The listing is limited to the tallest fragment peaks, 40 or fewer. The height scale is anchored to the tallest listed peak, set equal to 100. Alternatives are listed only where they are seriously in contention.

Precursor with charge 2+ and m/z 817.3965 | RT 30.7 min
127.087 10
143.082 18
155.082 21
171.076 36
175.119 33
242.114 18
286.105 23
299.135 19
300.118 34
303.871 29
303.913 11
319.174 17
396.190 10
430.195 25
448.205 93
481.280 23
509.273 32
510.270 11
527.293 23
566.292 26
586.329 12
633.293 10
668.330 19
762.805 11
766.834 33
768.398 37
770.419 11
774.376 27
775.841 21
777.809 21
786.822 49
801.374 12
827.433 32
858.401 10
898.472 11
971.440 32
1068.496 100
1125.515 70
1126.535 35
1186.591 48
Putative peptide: GP(ox)AGPIGPP(ox)GP(ox)AGQP(ox)GDK (confidence 70%); or something unlisted (confidence 30%)
Labelled peaks: 143.082: a2, 171.076: b2, 242.114: b3, 286.105: internal P(ox)GD, 299.135: b4, 396.190: b5, 481.280: a6, 509.273: b6, 566.292: b7, 668.330: y14++, 801.374: y8, 858.401: y9, 971.440: y10, 1068.496: y11, 1125.515: y12

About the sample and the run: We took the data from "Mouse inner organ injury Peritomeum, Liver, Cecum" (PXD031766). The biological source of the sample is Mus musculus. Sample conditions: strain: C57BL/6J; genotype: wild type; material: peritoneum; site: distant wound; treatment: surface matrix labeling with NHS-biotin and distant injury; time: 24 hours post injury; extract: streptavidin pulldown of biotin-labeled matrix. Enzymatic digestion was performed using trypsin. The measurements used Q Exactive HF as the mass spectrometer and HCD for fragmentation.